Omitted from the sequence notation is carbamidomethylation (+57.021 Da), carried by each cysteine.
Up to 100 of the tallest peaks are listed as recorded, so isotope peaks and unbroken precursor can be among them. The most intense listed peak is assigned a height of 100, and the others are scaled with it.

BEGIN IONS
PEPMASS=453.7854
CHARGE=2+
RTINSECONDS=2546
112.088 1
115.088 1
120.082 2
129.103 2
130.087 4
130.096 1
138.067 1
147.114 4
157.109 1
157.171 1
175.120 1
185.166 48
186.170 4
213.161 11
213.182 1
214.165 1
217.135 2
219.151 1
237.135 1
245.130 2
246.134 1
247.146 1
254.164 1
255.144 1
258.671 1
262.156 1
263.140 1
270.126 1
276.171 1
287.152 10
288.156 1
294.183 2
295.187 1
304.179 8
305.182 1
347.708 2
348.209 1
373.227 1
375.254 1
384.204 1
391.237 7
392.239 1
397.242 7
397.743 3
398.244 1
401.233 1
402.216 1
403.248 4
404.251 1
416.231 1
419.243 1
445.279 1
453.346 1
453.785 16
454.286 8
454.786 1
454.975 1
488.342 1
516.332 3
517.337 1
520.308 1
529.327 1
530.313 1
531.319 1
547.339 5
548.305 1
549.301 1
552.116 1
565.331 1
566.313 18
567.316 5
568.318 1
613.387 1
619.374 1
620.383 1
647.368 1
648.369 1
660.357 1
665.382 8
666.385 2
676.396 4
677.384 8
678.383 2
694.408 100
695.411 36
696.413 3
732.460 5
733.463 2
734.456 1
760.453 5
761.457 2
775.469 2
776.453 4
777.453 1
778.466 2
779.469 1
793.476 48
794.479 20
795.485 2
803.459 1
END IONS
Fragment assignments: 147.114 y_1 +K, 294.183 y_2 +F, 391.237 y_3 +P, 547.339 y_4 +R, 694.408 y_5 +F, 347.708 y_5++, 793.476 y_6 +V, 397.242 y_6++, 213.161 b_2 +IV, 516.332 b_4 +FR, 258.671 b_4++, 613.387 b_5 +P, 760.453 b_6 +F, 129.103 y_1-H2O, 130.087 y_1-NH3, 276.171 y_2-H2O, 373.227 y_3-H2O, 529.327 y_4-H2O, 530.313 y_4-NH3, 677.384 y_5-NH3, 776.453 y_6-NH3, 185.166 a_2, 732.460 a_6, 453.785 prec++, 217.135 internal PF-CO, 219.151 internal VF-CO, 245.130 internal PF, 247.146 internal VF, 254.164 internal RP, 304.179 internal FR, 401.233 internal FRP, 403.248 internal VFR, 548.305 internal FRPF, 112.088 R-NH3 immonium, 120.082 F immonium, 186.170 a_2 iso1, 214.165 b_2 iso1, 246.134 internal PF iso1, 295.187 y_2 iso1, 305.182 internal FR iso1, 348.209 y_5++ iso1, 392.239 y_3 iso1, 397.743 y_6++ iso1, 398.244 y_6++ iso2, 404.251 internal VFR iso1, 454.286 prec++ iso1, 454.786 prec++ iso2, 517.337 b_4 iso1, 531.319 y_4-NH3 iso1, 678.383 y_5-NH3 iso1, 695.411 y_5 iso1, 696.413 y_5 iso2, 733.463 a_6 iso1, 761.457 b_6 iso1, 777.453 y_6-NH3 iso1, 794.479 y_6 iso1, 795.485 y_6 iso2
Best match: IVFRPFK [high]
Modifications: none
Chemical formula: C46H71N11O8
Calculated monoisotopic mass: 905.5487 Da
Backbone bonds with an ion: 6 of 6
Species: Homo sapiens
Order taken from the database: none

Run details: Sample source (organism): Homo sapiens. The technique used to fragment the peptides was HCD.